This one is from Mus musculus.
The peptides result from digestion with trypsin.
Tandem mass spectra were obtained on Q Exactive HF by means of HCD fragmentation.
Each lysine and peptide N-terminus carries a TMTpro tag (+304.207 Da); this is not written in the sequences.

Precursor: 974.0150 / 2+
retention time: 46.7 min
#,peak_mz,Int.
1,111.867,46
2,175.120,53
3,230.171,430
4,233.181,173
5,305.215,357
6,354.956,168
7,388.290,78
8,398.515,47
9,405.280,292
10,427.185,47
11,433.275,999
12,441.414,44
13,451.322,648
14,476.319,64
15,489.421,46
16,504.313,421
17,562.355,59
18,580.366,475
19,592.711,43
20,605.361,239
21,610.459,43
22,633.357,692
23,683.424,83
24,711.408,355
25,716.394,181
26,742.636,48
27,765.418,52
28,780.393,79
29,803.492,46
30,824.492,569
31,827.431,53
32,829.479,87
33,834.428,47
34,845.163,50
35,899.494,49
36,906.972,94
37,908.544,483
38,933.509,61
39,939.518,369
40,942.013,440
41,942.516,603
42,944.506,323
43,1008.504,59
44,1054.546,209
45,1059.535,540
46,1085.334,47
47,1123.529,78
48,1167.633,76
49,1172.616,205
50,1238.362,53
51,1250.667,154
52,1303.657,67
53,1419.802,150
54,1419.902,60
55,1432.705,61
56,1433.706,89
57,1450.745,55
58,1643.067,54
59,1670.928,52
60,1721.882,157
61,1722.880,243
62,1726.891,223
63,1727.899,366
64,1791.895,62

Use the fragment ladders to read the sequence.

With m/z 974.0150 and charge 2+, the precursor has a neutral mass of 1946.015 Da.

y ions in order from the C-terminus, measured from water plus a proton (19.018):
y1 451.322: +432.304 = K(+304.21)
y2 580.366: +129.044 = E
y3 711.408: +131.042 = M
y4 824.492: +113.084 = L/I
y5 939.518: +115.026 = D
y6 1054.546: +115.028 = D
y7 1167.633: +113.087 = L/I
From the last y ion to the whole peptide (MH+): 779.39 = a gap, not read here

b series | from N-terminus | start H+ (1.007):
b1 433.275: +432.268 = Q with the terminal +304.21
b2 504.313: +71.038 = A
b3 633.357: +129.044 = E
b4 780.393: +147.036 = M(+15.99)
b6 1008.504: +228.111 = a gap (could be D + L/I, or E + V, or M + P, in either order)
b7 1123.529: +115.025 = D

Peptide: QAEM(ox)LDDLMEK | calculated mass: 1945.999 Da. Note that the steps do not separate L from I.

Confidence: almost certain
Peaks accounted for: 451.322 is y1, 580.366 is y2, 711.408 is y3, 824.492 is y4, 939.518 is y5, 1054.546 is y6, 1167.633 is y7, 433.275 is b1, 504.313 is b2, 633.357 is b3, 780.393 is b4, 1008.504 is b6, 1123.529 is b7, 562.355 is y2-H2O, 1250.667 is y8-CH4SO, 1450.745 is y10-CH4SO, 716.394 is b4-CH4SO, 829.479 is b5-CH4SO, 944.506 is b6-CH4SO, 1059.535 is b7-CH4SO, 1172.616 is b8-CH4SO, 1303.657 is b9-CH4SO, 1432.705 is b10-CH4SO, 405.280 is a1, 476.319 is a2, 605.361 is a3, 942.013 is parent-CH4SO++, 305.215 is intact tag, 942.516 is parent-CH4SO++ M+1, 1433.706 is b10-CH4SO M+1